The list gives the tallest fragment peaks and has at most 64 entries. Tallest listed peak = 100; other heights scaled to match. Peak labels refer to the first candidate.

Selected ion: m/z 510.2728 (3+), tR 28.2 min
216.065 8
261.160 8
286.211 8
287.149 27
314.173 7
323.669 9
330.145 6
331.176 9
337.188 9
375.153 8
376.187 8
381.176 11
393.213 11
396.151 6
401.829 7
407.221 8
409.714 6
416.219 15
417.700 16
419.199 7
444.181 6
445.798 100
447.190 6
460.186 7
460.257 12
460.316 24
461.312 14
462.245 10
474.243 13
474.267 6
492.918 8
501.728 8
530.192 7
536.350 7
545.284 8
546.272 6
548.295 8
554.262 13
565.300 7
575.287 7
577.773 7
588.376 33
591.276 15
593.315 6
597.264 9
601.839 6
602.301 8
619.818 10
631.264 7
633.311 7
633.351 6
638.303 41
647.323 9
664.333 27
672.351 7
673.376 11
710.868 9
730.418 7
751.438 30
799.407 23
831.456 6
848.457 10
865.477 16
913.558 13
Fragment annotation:
460.316  y4
588.376  y5 +Q
751.438  y6 +Y
865.477  y7 +N
664.333  b6
848.457  y7-NH3
474.243  b4-H2O
575.287  b5-H2O
323.669  b6-H2O(2+)
381.176  b7-NH3(2+)
633.311  b11-H2O(2+)
Assignment: TKDFTANYQTLVK (90%)
Elemental formula: C69H109N17O22
Calculated mass: 1527.7933 Da
Precursor error: +2.1 ppm

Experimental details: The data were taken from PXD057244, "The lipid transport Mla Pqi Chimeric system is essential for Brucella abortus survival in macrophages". The material is from Brucella abortus. Protease for the digest: trypsin. Acquired on timsTOF Pro.